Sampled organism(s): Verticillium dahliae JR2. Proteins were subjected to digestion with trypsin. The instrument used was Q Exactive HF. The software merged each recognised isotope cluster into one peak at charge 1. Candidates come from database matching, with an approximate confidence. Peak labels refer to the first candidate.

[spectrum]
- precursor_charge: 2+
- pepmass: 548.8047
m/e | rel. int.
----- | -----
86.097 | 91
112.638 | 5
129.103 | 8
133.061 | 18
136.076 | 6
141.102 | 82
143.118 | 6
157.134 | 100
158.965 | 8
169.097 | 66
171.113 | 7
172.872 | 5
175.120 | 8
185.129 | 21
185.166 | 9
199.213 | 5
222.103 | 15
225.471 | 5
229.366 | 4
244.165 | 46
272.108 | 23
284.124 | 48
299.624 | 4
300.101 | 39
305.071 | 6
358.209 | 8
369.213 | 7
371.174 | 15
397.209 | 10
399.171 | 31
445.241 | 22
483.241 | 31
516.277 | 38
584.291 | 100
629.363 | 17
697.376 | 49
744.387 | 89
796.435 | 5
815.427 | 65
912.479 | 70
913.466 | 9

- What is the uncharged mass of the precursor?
  1095.595 Da, from (m/z − 1.00728) × 2.

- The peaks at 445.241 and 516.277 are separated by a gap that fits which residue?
  The separation is 71.036, consistent with alanine (A) at residue mass 71.037.

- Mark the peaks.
  244.165 = y2 +PK, 358.209 = y3 +N, 445.241 = y4 +S, 516.277 = y5 +A, 629.363 = y6 +L, 744.387 = y7 +D, 815.427 = y8 +A, 912.479 = y9 +P, 185.129 = b2 +AL, 129.103 = y1-H2O, 157.134 = a2, 141.102 = PA-CO internal, 169.097 = PA internal, 284.124 = PAD internal, 397.209 = LPAD internal, 86.097 = immonium L/I

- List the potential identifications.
  ALPADLASNPK
ID confidence: 99%

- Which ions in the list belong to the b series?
  b2.